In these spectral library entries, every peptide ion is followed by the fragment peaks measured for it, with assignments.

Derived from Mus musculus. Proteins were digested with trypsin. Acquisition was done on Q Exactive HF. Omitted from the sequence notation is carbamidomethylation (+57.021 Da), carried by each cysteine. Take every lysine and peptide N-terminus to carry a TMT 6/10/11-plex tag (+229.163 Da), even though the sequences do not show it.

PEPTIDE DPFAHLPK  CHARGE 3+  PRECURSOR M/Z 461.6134
110.072 100 Imm-H
120.081 5 Imm-F
145.068 2
147.048 6
173.150 1
176.160 1
181.109 2 AH-CO internal
209.103 2 AH internal
217.134 1 PF-CO internal
223.156 4 HL-CO internal
230.171 20 tag ion
237.168 3 y2++
245.128 1 PF internal
251.151 2 HL internal
273.213 3
315.203 1
316.201 2
318.213 1
344.194 1
345.198 28 b1
376.276 18 y1
385.214 2
399.211 1 b5++
442.251 8 b2
472.326 2
473.329 57 y2
561.325 11 a3
586.413 3 y3
588.330 2
589.320 30 b3
632.362 20 a4
659.353 2
660.357 52 b4
769.418 2 a5
797.415 2 b5
Estimated probability: 99%